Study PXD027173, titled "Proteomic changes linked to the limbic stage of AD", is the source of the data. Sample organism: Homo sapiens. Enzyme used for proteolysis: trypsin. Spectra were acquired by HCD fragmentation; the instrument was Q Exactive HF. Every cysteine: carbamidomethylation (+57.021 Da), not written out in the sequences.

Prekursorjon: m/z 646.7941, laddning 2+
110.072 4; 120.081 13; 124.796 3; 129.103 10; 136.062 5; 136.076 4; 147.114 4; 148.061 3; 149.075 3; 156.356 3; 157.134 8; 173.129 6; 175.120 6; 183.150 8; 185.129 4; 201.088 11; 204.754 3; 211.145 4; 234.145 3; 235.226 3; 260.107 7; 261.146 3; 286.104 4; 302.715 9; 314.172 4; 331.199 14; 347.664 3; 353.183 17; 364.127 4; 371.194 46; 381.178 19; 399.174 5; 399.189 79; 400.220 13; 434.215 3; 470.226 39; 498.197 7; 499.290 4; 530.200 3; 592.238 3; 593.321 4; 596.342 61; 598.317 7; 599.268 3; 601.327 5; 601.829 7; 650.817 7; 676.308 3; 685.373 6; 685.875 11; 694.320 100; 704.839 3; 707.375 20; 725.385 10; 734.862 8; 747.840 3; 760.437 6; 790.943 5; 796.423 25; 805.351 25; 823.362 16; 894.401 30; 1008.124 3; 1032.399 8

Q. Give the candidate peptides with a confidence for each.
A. (-17.03)-QSSLAEPVS(+79.97)PSK 99%

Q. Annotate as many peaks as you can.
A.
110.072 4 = ?; 120.081 13 = ?; 124.796 3 = ?; 129.103 10 = y1-H2O; 136.062 5 = ?; 136.076 4 = ?; 147.114 4 = y1; 148.061 3 = ?; 149.075 3 = ?; 156.356 3 = ?; 157.134 8 = int. LA-CO; 173.129 6 = ?; 175.120 6 = ?; 183.150 8 = ?; 185.129 4 = int. LA; 201.088 11 = int. AE; 204.754 3 = ?; 211.145 4 = ?; 234.145 3 = y2; 235.226 3 = ?; 260.107 7 = ?; 261.146 3 = ?; 286.104 4 = b3; 302.715 9 = ?; 314.172 4 = y3-NH3; 331.199 14 = y3; 347.664 3 = y6^2; 353.183 17 = ?; 364.127 4 = int. PVS(+79.97); 371.194 46 = a4; 381.178 19 = b4-H2O; 399.174 5 = ?; 399.189 79 = b4; 400.220 13 = y4-H3PO4; 434.215 3 = ?; 470.226 39 = b5; 498.197 7 = y4; 499.290 4 = y5-H3PO4; 530.200 3 = ?; 592.238 3 = ?; 593.321 4 = ?; 596.342 61 = y6-H3PO4; 598.317 7 = ?; 599.268 3 = b6; 601.327 5 = ?; 601.829 7 = ?; 650.817 7 = ?; 676.308 3 = y6-H2O; 685.373 6 = ?; 685.875 11 = ?; 694.320 100 = y6; 704.839 3 = ?; 707.375 20 = ?; 725.385 10 = y7-H3PO4; 734.862 8 = ?; 747.840 3 = ?; 760.437 6 = ?; 790.943 5 = ?; 796.423 25 = y8-H3PO4; 805.351 25 = y7-H2O; 823.362 16 = y7; 894.401 30 = y8; 1008.124 3 = ?; 1032.399 8 = ?

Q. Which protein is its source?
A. A-kinase anchor protein 10, mitochondrial (AKAP10, O43572), residues 179 to 190.

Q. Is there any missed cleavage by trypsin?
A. None present.